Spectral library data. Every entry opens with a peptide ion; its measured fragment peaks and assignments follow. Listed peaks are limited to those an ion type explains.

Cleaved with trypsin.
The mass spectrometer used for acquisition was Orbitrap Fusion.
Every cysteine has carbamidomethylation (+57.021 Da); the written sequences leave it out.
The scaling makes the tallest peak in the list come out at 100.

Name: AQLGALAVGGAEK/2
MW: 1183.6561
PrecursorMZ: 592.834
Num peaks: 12
147.112 12 y1
171.112 18 LG internal
200.106 81 b2
313.187 38 b3
441.247 27 b5
461.236 21 y5
560.310 21 y6
631.337 38 y7
744.430 27 y8
815.451 16 y9
872.486 100 y10
985.552 65 y11
Probability correct: 0.99

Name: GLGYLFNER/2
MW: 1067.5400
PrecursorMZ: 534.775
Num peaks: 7
120.081 20 Imm-F
136.078 20 Imm-Y
228.137 13 b3
401.172 13 y3-NH3
565.283 80 y4
678.367 100 y5
898.451 11 y7
Probability correct: 0.98